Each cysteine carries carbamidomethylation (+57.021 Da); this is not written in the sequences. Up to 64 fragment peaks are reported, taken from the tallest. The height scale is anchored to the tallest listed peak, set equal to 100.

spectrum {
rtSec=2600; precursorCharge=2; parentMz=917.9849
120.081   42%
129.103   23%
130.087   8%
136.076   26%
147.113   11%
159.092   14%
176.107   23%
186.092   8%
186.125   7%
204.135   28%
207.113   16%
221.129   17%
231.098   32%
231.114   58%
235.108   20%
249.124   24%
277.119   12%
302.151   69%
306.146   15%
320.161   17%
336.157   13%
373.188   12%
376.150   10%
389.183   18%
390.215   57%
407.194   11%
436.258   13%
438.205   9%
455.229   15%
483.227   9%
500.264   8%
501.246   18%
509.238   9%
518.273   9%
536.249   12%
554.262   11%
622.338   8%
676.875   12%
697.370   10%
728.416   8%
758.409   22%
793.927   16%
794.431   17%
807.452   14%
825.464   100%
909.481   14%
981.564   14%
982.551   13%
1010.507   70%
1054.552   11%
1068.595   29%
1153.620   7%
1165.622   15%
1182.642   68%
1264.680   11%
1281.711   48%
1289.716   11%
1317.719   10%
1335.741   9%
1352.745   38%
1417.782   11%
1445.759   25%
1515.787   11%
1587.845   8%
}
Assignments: 147.113 [y1 +K]; 204.135 [y2 +G]; 390.215 [y3 +W]; 518.273 [y4 +Q]; 728.416 [y6 +PL]; 825.464 [y7 +P]; 981.564 [y8 +R]; 1068.595 [y9 +S]; 1182.642 [y10 +N]; 1281.711 [y11 +V]; 1352.745 [y12 +A]; 676.875 [y12(2+)]; 758.409 [y13(2+) +Y]; 793.927 [y14(2+) +A]; 249.124 [b2 +FT]; 320.161 [b3 +A]; 483.227 [b4 +Y]; 554.262 [b5 +A]; 1010.507 [b9]; 1445.759 [b13]; 129.103 [y1-H2O]; 130.087 [y1-NH3]; 186.125 [y2-H2O]; 373.188 [y3-NH3]; 500.264 [y4-H2O]; 501.246 [y4-NH3]; 1165.622 [y10-NH3]; 1264.680 [y11-NH3]; 231.114 [b2-H2O]; 302.151 [b3-H2O]; 536.249 [b5-H2O]; 221.129 [a2]; 455.229 [a4]; 207.113 [int(AY-CO)]; 235.108 [int(AY)]; 306.146 [int(AYA)]; 336.157 [int(TAY)]; 407.194 [int(TAYA)]; 436.258 [int(PPLQ)]; 622.338 [int(PPLQW)]; 120.081 [F immonium]; 136.076 [Y immonium]; 159.092 [W immonium]; 794.431 [y14(2+) isotope]
Match: FTAYAVNSRPPLQWGK (near certain)
Elemental formula: C86H127N23O22
Calculated monoisotopic mass: 1833.9526 Da
Precursor mass error: +1.4 ppm
Explained intensity: 81%
Cleavages seen: 13 of 15
Protein: ADP-ribosylhydrolase ARH1 (ADPRH, P54922)
Species: Homo sapiens
Measured neutral mass: 1833.955 Da
Order taken from the database: F1-T2, P11-L12

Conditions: Species: Homo sapiens. Ion dissociation was performed by HCD.